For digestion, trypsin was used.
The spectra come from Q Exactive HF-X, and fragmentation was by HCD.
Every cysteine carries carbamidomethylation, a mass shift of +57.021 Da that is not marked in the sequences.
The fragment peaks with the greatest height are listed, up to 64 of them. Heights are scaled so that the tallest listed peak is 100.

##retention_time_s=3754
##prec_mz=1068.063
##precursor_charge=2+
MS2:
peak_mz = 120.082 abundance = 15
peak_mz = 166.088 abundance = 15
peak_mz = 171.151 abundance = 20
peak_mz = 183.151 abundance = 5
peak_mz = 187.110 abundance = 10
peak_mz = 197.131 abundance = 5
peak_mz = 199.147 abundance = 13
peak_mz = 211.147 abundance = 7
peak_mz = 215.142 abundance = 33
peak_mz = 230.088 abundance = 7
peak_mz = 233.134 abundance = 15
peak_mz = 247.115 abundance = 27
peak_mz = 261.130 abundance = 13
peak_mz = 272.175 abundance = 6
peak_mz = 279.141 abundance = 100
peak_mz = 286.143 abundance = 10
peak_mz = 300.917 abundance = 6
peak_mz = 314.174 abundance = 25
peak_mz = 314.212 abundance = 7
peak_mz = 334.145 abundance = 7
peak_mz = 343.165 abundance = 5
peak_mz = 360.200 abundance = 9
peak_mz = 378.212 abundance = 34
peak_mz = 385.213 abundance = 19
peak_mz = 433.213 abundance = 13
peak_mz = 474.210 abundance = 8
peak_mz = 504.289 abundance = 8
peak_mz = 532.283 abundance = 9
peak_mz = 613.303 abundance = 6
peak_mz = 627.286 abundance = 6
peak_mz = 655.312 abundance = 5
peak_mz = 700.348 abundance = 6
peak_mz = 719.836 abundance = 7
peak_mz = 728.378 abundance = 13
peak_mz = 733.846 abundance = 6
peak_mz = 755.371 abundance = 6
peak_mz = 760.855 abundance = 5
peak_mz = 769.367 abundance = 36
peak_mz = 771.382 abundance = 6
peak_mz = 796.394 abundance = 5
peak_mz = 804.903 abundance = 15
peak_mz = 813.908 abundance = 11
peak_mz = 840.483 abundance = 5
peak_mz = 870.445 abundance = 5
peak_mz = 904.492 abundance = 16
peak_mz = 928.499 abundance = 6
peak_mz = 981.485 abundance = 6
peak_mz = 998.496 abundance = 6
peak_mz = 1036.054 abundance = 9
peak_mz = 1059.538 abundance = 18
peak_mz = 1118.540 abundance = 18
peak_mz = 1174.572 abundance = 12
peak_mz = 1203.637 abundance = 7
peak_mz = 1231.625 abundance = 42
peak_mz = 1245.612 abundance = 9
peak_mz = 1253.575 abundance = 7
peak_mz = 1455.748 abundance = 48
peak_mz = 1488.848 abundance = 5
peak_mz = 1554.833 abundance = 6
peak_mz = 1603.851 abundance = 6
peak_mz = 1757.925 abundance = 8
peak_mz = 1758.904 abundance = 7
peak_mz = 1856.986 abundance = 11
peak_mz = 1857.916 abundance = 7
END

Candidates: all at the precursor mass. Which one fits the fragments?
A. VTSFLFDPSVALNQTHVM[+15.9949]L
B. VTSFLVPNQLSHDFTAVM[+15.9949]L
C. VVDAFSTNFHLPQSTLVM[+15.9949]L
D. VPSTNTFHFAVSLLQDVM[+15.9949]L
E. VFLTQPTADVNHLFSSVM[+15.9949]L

Pick C, VVDAFSTNFHLPQSTLVM[+15.9949]L. Matches among the b and y ions: 3 for A, 3 for B, 11 for C, 5 for D and 3 for E.

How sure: 99%
Explained peaks: 279.141 y2; 378.212 y3; 904.492 y8; 199.147 b2; 314.174 b3; 385.213 b4; 532.283 b5; 981.485 b9; 1118.540 b10; 1231.625 b11; 1856.986 b17; 215.142 y2-64; 261.130 y2-18; 314.212 y3-64; 360.200 y3-18; 813.908 b15-18^2; 870.445 b16-18^2; 171.151 a2; 504.289 a5; 1203.637 a11; 1036.054 precursor-64^2; 1059.538 precursor-17^2; 183.151 internal LP-28; 211.147 internal LP; 247.115 internal VM[+15.9949]; 286.143 internal VDA; 334.145 internal DAF; 433.213 internal VDAF; 120.082 immonium F